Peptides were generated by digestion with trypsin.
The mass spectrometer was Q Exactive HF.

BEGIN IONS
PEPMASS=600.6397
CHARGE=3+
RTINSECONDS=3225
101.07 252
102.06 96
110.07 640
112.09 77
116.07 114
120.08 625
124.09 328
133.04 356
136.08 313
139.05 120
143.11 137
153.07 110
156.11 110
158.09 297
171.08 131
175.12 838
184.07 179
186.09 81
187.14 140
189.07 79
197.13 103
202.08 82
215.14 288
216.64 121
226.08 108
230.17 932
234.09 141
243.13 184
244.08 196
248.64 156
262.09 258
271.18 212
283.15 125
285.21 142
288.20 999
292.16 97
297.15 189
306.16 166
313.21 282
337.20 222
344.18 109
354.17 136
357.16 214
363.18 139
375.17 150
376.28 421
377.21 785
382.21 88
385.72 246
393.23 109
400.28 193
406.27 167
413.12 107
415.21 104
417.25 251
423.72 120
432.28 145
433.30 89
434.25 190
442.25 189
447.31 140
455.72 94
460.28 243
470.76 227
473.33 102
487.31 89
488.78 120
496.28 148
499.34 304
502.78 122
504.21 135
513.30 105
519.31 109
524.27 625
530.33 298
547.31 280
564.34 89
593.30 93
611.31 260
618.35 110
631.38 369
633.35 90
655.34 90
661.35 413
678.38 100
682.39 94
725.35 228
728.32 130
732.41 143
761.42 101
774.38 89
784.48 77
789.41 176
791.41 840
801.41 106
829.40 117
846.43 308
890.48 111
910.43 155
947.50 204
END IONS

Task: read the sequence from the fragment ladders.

For the precursor at m/z 600.6397 in charge state 3+, the neutral mass is 1798.897 Da.

The y ions, taken from the C-terminus, build up from water plus a proton (19.018):
y1 175.12: +156.10 = R
y2 288.20: +113.08 = L/I
y3 417.25: +129.05 = E
y4 530.33: +113.08 = L/I
y5 631.38: +101.05 = T
y6 791.41: +160.03 = C(+57.02)
y7 890.48: +99.07 = V
y8 947.50: +57.02 = G
Between the last y ion and the whole peptide (MH+): 852.40 = an unassigned stretch

Stepping through the b ions from the N-terminus, beginning from a proton (1.007):
b1 377.21: +376.20 = M(+15.99) with the terminal +229.16
b2 524.27: +147.06 = F
b3 611.31: +87.04 = S
b4 725.35: +114.04 = N
b6 910.43: +185.08 = a gap that may be A + N, or G + Q (this step gives no order)

Between the cleavages of b 725.35 and y 947.50, by the precursor mass: 128.06 = Q

The match is the peptide [TMT6plex]-M[Oxidation]FSNQGVC[Carbamidomethyl]TLEIR. Its calculated mass is 1798.891 Da. Telling L from I takes more than these masses.

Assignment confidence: 0.99
Labelled peaks: 101.07 (Imm-Q); 102.06 (Imm-E); 112.09 (Imm-R-NH3); 120.08 (Imm-F); 133.04 (Imm-C(cam)); 158.09 (y1-NH3); 175.12 (y1); 230.17 (cleaved tag); 271.18 (y2-NH3); 288.20 (y2); 344.18 (int TLE); 357.16 (int C[Carbamidomethyl]TL-H2O); 375.17 (int C[Carbamidomethyl]TL); 377.21 (b1); 417.25 (y3); 460.28 (b2-CH4SO); 496.28 (a2); 504.21 (int C[Carbamidomethyl]TLE); 513.30 (y4-NH3); 524.27 (b2); 530.33 (y4); 547.31 (b3-CH4SO); 593.30 (b3-H2O); 611.31 (b3); 631.38 (y5); 661.35 (b4-CH4SO); 725.35 (b4); 774.38 (y6-NH3); 789.41 (b5-CH4SO); 791.41 (y6); 846.43 (b6-CH4SO); 890.48 (y7); 910.43 (b6); 947.50 (y8)